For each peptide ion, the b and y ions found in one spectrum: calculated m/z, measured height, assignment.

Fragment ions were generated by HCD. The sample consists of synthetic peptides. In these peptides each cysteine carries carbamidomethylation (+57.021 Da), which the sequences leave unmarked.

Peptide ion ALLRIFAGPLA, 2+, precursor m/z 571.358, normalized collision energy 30
185.128 8 b2+
203.139 3 y2+
300.192 13 y3+
357.213 8 y4+
421.766 9 b8++
428.250 2 y5+
454.314 3 b4+
470.292 12 b9++
567.398 3 b5+
714.466 7 b6+
785.503 20 b7+
842.525 100 b8+
844.504 3 y8+
939.577 3 b9+
957.588 8 y9+
1052.661 2 b10+

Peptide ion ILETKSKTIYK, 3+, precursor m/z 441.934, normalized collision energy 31
147.113 57 y1+
212.134 6 y3++
227.175 29 b2+
310.176 35 y2+
356.218 6 b3+
370.221 28 y6++
423.260 7 y3+
434.269 15 y7++
457.266 8 b4+
484.792 91 y8++
524.308 19 y4+
549.314 44 y9++
585.361 9 b5+
605.856 100 y10++
652.403 24 y5+
739.435 33 y6+
800.488 3 b7+
867.530 13 y7+
901.535 8 b8+
968.578 39 y8+
1097.620 1 y9+

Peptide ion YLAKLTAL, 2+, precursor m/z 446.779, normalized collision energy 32
132.102 49 y1+
203.139 22 y2+
277.155 33 b2+
304.187 8 y3+
345.713 2 b6++
348.192 7 b3+
417.271 9 y4+
476.287 4 b4+
545.366 21 y5+
589.371 9 b5+
616.403 100 y6+
690.419 10 b6+
729.487 21 y7+
761.456 8 b7+

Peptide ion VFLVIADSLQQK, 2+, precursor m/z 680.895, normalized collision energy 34
147.113 3 y1+
247.144 100 b2+
275.171 9 y2+
360.228 63 b3+
403.230 10 y3+
459.297 9 b4+
516.314 5 y4+
603.346 20 y5+
718.373 21 y6+
789.410 44 y7+
902.494 61 y8+
1001.563 30 y9+
1114.647 19 y10+
1261.715 2 y11+

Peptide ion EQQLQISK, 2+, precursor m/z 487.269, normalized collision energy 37
147.113 45 y1+
234.145 100 y2+
258.108 11 b2+
347.229 47 y3+
386.167 3 b3+
475.287 26 y4+
588.372 31 y5+
716.430 18 y6+

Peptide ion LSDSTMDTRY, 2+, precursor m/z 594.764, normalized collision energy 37
182.081 2 y1+
201.123 14 b2+
316.150 4 b3+
338.182 4 y2+
439.230 100 y3+
504.230 1 b5+
554.257 14 y4+
685.297 16 y5+
786.345 14 y6+
873.377 27 y7+
988.404 20 y8+
1075.436 24 y9+

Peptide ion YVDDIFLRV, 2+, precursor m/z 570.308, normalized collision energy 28
263.139 18 b2+
274.187 3 y2+
378.166 4 b3+
387.271 4 y3+
493.193 6 b4+
534.340 19 y4+
606.277 1 b5+
647.424 13 y5+
762.451 14 y6+
877.478 100 y7+
976.546 13 y8+

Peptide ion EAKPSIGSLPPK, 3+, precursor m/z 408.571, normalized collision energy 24
147.113 4 y1+
171.113 6 y3++
227.655 4 y4++
244.166 14 y2+
299.682 3 y6++
341.218 100 y3+
454.302 9 y4+
512.313 3 y10++
513.267 4 b5+
541.334 9 y5+
598.356 58 y6+
626.351 2 b6+
711.440 7 y7+
770.404 3 b8+

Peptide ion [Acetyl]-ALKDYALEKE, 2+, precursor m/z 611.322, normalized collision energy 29
148.060 13 y1+
227.139 6 b2+
276.155 100 y2+
355.234 6 b3+
405.198 30 y3+
470.261 37 b4+
473.748 1 b8++
498.256 40 y8++
518.282 14 y4+
537.795 4 b9++
554.798 33 y9++
589.319 16 y5+
633.324 18 b5+
752.383 25 y6+
817.445 22 b7+
867.409 59 y7+
946.488 36 b8+
995.504 29 y8+
1074.583 4 b9+
1108.589 3 y9+

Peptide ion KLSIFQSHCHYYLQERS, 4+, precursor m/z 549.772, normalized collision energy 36
106.050 13 y1+
242.186 12 b2+
262.151 17 y2+
316.672 4 y5++
329.218 4 b3+
391.194 32 y3+
398.203 3 y6++
413.541 5 b10+++
442.302 12 b4+
464.875 3 y10+++
467.896 4 b11+++
519.252 99 y4+
522.250 4 b12+++
548.265 4 y8++
551.279 4 b9++
585.595 9 y13+++
589.371 7 b5+
619.809 44 b10++
623.290 11 y14+++
628.280 13 y9++
632.336 100 y5+
652.300 8 y15+++
689.995 5 y16+++
696.809 17 y10++
701.340 20 b11++
717.429 3 b6+
740.325 31 y11++
782.872 7 b12++
795.400 51 y6+
804.355 8 y12++
877.889 40 y13++
934.431 7 y14++
941.520 3 b8+
958.463 15 y7+
977.947 8 y15++
1095.522 8 y8+
1101.551 5 b9+
1255.552 4 y9+

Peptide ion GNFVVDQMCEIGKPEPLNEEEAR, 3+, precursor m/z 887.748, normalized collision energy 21
172.072 14 b2+
246.156 2 y2+
319.140 46 b3+
418.208 34 b4+
479.235 6 y8++
517.277 16 b5+
592.283 21 y10++
632.304 3 b6+
633.284 1 y5+
656.331 12 y11++
684.841 27 y12++
739.842 1 b13++
741.383 6 y13++
747.327 2 y6+
760.362 3 b7+
805.905 5 y14++
852.890 2 b15++
885.920 18 y15++
891.403 3 b8+
951.440 18 y16++
957.464 8 y8+
1015.470 16 y17++
1072.983 75 y18++
1122.517 100 y19++
1172.051 31 y20++
1180.476 2 b10+
1183.559 17 y10+
1245.586 6 y21++
1293.560 4 b11+
1350.582 2 b12+
1478.677 2 b13+

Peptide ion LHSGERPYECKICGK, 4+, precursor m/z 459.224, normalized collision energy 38
147.113 22 y1+
204.134 43 y2+
251.150 73 b2+
303.176 3 y5++
338.182 5 b3+
340.677 1 b6++
364.165 100 y3+
383.191 11 y6++
453.215 3 b11+++
470.735 4 b8++
477.249 47 y4+
499.571 2 y12+++
528.582 7 y13+++
529.244 5 y8++
535.257 3 b9++
574.268 3 y14+++
577.770 5 y9++
605.344 10 y5+
615.272 2 b10++
655.821 1 y10++
679.320 4 b11++
720.342 2 y11++
748.853 7 y12++
765.375 7 y6+
792.369 12 y13++
894.417 3 y7+
1057.480 1 y8+
1154.533 2 y9+

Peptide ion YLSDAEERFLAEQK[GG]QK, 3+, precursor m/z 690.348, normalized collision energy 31
147.113 2 y1+
275.171 3 y2+
277.155 13 b2+
517.309 3 y3+
556.256 1 b9++
631.354 1 y9++
645.368 3 y4+
695.875 4 y10++
760.397 4 y11++
774.410 3 y5+
795.915 14 y12++
845.448 7 y6+
853.429 10 y13++
896.945 100 y14++
897.936 67 b14++
953.487 13 y15++
1105.600 1 y8+